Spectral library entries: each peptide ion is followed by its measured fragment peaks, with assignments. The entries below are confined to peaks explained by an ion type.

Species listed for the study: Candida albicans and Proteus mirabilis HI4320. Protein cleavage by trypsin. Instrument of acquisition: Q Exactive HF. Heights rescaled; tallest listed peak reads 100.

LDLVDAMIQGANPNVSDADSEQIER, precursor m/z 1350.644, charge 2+
175.119 46 y1
185.166 8 int. LV-CO
187.071 10 int. DA
201.123 8 a2
203.086 9 int. AM
212.103 8 int. NP
213.160 8 int. LV
229.118 28 b2
242.150 13 int. IQ
286.141 18 int. VDA
304.161 17 y2
318.111 35 int. DAM
328.187 22 int. DLV
342.203 40 b3
417.180 10 int. VDAM
417.247 14 y3
431.195 31 int. DAMI
443.213 12 int. DLVD
528.271 27 y4-NH3
538.286 11 b5-H2O
545.304 30 y4
556.295 11 b5
674.347 9 y5
758.375 33 b7
761.380 100 y6
876.405 11 y7
947.445 57 y8
1149.503 35 y10
1248.577 9 y11
1459.669 63 y13
1460.667 87 y13 isotope
1644.737 11 y15
1645.751 12 y15 isotope
1701.765 27 y16
1702.768 43 y16 isotope
1812.787 14 y17-NH3
Match probability: 0.99

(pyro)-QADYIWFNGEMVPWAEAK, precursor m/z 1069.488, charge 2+
120.081 9 imm(F)
129.102 7 y1-H2O
130.087 4 y1-NH3
136.076 100 imm(Y)
147.113 5 y1
159.091 12 imm(W)
172.072 2 int. NG
183.077 2 b2
201.087 2 int. AE
218.150 11 y2
251.102 5 int. DY-CO
256.145 7 int. PW-CO
262.118 4 int. FN
279.097 3 int. DY
284.139 15 int. PW
298.103 8 b3
300.170 2 int. IW
301.115 6 int. NGE
306.161 3 int. WF-CO
329.183 6 y3-H2O
334.154 3 int. WF
347.193 6 y3
355.176 15 int. PWA
387.167 3 int. WAE
418.229 15 y4
432.152 3 int. NGEM
433.172 44 a4
461.166 41 b4
484.219 17 int. PWAE
546.257 10 a5
555.259 9 int. PWAEA
574.250 20 b5
604.312 5 y5
683.351 3 y6-H2O
701.362 63 y6
760.330 18 b6
800.428 5 y7
931.472 4 y8
1117.538 4 y10
Match probability: 0.99

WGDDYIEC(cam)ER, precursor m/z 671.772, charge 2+
136.076 38 imm(Y)
158.092 9 y1-NH3
159.092 100 imm(W)
175.119 48 y1
287.137 5 y2-NH3
304.163 5 y2
447.166 13 y3-NH3
464.191 26 y3
575.223 7 y4-H2O
576.213 6 y4-NH3
593.234 45 y4
706.319 39 y5
869.382 37 y6
984.411 16 y7
1099.434 8 y8
1156.448 26 y9
Match probability: 0.99

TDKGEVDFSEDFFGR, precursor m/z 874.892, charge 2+
120.081 33 imm(F)
158.093 16 y1-NH3
175.119 47 y1
186.124 8 int. KG
189.087 13 a2
201.123 13 int. EV-CO
217.083 16 b2
229.117 9 int. EV
232.141 13 y2
244.129 27 int. DK
315.168 9 int. KGE
327.166 25 b3-H2O
345.177 9 b3
379.209 18 y3
384.187 22 b4-H2O
402.199 32 b4
414.233 7 int. KGEV
503.246 16 a5
513.231 13 b5-H2O
526.279 100 y4
531.240 22 b5
641.304 30 y5
770.354 9 y6
857.373 40 y7
1004.447 70 y8
1119.482 68 y9
1218.533 27 y10
1219.536 31 y10 isotope
1404.608 53 y12
Match probability: 0.99

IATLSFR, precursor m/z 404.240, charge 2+
120.081 65 imm(F)
157.133 80 a2
158.092 42 y1-NH3
175.119 90 y1
185.128 56 b2
207.113 28 int. SF-CO
235.106 19 int. SF
305.160 19 y2-NH3
322.184 18 y2
392.194 23 y3-NH3
409.218 71 y3
623.349 100 y5
676.374 40 y6-H2O
694.386 82 y6
Match probability: 0.99